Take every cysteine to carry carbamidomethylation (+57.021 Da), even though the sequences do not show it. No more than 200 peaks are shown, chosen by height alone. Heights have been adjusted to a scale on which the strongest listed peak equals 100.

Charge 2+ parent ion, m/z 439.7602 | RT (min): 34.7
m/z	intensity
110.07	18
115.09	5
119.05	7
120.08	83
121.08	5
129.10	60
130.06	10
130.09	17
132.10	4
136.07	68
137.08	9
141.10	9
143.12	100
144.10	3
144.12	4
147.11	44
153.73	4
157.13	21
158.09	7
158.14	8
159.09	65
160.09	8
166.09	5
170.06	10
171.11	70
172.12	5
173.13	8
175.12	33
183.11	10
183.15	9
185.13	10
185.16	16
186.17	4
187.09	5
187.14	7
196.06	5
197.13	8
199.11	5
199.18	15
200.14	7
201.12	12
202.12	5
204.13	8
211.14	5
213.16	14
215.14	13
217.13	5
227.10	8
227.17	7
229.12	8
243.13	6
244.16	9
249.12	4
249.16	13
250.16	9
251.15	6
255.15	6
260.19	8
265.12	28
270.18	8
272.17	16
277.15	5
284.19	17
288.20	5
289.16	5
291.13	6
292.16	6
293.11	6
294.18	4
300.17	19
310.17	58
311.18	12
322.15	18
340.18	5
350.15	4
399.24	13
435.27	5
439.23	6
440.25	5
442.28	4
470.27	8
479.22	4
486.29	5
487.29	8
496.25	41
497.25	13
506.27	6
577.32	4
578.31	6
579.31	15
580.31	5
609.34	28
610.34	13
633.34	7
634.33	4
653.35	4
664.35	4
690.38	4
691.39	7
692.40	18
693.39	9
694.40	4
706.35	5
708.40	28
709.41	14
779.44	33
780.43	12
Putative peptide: VAVLWYK
Conf.: 0.99
Chemical formula: C45H67N9O9; Monoisotopic mass: 877.5062 Da; Share of listed intensity explained: 54%; Cleavages seen: 6 of 6; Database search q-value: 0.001; Observed mass: 877.506 Da; Order taken from the database: none
Identified fragments:
y1-H2O 129.10
y1-NH3 130.09
immonium Y 136.07
immonium Y M+1 137.08
a2 143.12
a2 M+1 144.12
y1 147.11
immonium W 159.09
immonium W M+1 160.09
b2 171.11
b2 M+1 172.12
internal-VL-CO 185.16
internal-VL-CO M+1 186.17
internal-VL 213.16
b3 270.18
internal-LW-CO 272.17
internal-AVL 284.19
y2-H2O 292.16
internal-LW 300.17
y2 310.17
y2 M+1 311.18
internal-VLW 399.24
internal-AVLW 470.27
y3-NH3 479.22
y3 496.25
y3 M+1 497.25
y4 609.34
y4 M+1 610.34
y5 708.40
y5 M+1 709.41
y6 779.44

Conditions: Sample details: organism: human gut metagenome; material: feces (ex vivo cultured gut microbiota). Proteolysis was carried out with trypsin. Run on Orbitrap Exploris 480, fragmented with HCD.